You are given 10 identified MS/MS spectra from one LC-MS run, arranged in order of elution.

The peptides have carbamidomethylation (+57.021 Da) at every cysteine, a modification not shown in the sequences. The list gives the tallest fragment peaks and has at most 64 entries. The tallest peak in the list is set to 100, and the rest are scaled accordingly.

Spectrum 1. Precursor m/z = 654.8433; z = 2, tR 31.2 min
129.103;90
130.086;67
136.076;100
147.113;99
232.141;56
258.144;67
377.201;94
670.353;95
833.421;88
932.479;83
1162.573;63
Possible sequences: {"RGEVIDYVTEK": "strong"}
Fragment annotation: 129.103 [y1-18], 130.086 [y1-17], 136.076 [immonium Y], 147.113 [y1], 258.144 [y2-18], 377.201 [y3], 670.353 [b6], 833.421 [b7], 932.479 [b8], 1162.573 [b10]

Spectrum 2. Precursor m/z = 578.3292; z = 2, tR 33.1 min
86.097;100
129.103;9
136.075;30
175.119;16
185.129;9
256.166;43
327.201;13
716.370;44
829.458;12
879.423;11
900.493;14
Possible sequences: {"AALALGEQVQR": "strong"}
Fragment annotation: 86.097 [immonium L/I], 175.119 [y1], 185.129 [internal AL], 256.166 [b3], 327.201 [b4], 716.370 [y6], 829.458 [y7], 900.493 [y8]

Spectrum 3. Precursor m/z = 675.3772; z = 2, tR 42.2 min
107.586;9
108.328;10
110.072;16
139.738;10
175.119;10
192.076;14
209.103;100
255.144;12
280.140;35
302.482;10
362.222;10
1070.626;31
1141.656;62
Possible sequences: {"AHATATLAEVLPR": "strong"}
Fragment annotation: 110.072 [immonium H], 175.119 [y1], 209.103 [b2], 255.144 [y2-17], 280.140 [b3], 1070.626 [y10], 1141.656 [y11]

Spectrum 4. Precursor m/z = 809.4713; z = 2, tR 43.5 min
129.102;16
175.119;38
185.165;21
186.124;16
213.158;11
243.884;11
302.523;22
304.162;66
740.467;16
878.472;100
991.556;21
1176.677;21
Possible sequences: {"LVTGAGKLPATYGLTR": "strong"}
Fragment annotation: 175.119 [y1], 185.165 [a2], 186.124 [internal GK], 213.158 [b2], 740.467 [b8], 878.472 [y8], 991.556 [y9], 1176.677 [y11]

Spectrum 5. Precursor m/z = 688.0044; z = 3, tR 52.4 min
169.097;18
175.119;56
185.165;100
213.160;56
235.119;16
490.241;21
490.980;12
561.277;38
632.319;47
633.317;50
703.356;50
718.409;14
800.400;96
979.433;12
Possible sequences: {"LVAPHTVGADADDPAAAWER": "strong"}
Fragment annotation: 169.097 [internal AP], 175.119 [y1], 185.165 [a2], 213.160 [b2], 235.119 [internal PH], 490.241 [y3], 561.277 [y4], 632.319 [y5], 703.356 [y6], 800.400 [y7]

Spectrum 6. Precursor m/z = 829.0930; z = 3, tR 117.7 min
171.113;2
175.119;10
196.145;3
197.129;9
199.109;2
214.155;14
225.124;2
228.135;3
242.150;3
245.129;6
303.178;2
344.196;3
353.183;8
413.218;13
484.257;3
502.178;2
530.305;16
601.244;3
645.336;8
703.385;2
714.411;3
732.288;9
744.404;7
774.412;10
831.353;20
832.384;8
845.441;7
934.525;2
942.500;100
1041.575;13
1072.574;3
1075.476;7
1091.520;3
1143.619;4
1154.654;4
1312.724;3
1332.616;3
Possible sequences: {"AGENEVMVPFVSAIVPTVDVQAGR": "strong"}
Fragment annotation: 171.113 [internal PT-28], 175.119 [y1], 197.129 [internal VP], 199.109 [internal PT], 228.135 [internal VQ], 245.129 [internal PF], 303.178 [y3], 344.196 [internal VPF], 530.305 [y5], 645.336 [y6], 744.404 [y7], 845.441 [y8], 942.500 [y9], 1041.575 [y10], 1154.654 [y11], 1312.724 [y13]

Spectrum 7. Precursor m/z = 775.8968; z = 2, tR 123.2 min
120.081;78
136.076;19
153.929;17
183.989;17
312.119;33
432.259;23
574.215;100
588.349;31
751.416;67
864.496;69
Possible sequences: {"[Gln->pyro-Glu]-QAEFDILYGVGISR": "strong"}
Fragment annotation: 120.081 [immonium F], 136.076 [immonium Y], 312.119 [b3], 432.259 [y4], 574.215 [b5], 588.349 [y6], 751.416 [y7], 864.496 [y8]

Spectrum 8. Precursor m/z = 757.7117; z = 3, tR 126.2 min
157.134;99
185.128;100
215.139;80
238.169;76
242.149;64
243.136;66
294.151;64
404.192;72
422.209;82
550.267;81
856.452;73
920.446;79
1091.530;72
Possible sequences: {"LATEAFTLEDFLEQLQQM[Oxidation]K": "strong"}
Fragment annotation: 157.134 [a2], 185.128 [b2], 215.139 [internal TL], 242.149 [internal QL], 243.136 [internal LE], 294.151 [y2], 422.209 [y3], 550.267 [y4], 856.452 [y7-64], 920.446 [y7], 1091.530 [b10]

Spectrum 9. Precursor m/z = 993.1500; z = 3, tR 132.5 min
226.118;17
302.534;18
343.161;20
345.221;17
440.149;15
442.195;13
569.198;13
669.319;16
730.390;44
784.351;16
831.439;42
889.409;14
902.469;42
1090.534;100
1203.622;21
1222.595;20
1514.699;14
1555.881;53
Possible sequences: {"GVADPTGADPLVEYEM[Oxidation]LLGMATGQAEAVR": "strong"}
Fragment annotation: 343.161 [b4], 345.221 [y3], 440.149 [internal YEM[Oxidation]], 442.195 [internal PTGAD], 669.319 [b8], 730.390 [y7], 784.351 [b9], 831.439 [y8], 902.469 [y9], 1090.534 [y11], 1203.622 [y12], 1222.595 [b13], 1514.699 [b15]

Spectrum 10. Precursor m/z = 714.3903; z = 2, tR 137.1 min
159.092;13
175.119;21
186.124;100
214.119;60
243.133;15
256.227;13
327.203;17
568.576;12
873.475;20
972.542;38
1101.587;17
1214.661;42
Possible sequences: {"NVLEVIEDLIDR": "strong"}
Fragment annotation: 175.119 [y1], 186.124 [a2], 214.119 [b2], 243.133 [internal LE], 327.203 [b3], 873.475 [y7], 972.542 [y8], 1101.587 [y9], 1214.661 [y10]

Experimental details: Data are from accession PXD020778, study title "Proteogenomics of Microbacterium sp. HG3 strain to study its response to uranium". Organism of origin: Microbacterium sp. Protein digestion was performed with trypsin. For these measurements the instrument was Q Exactive HF.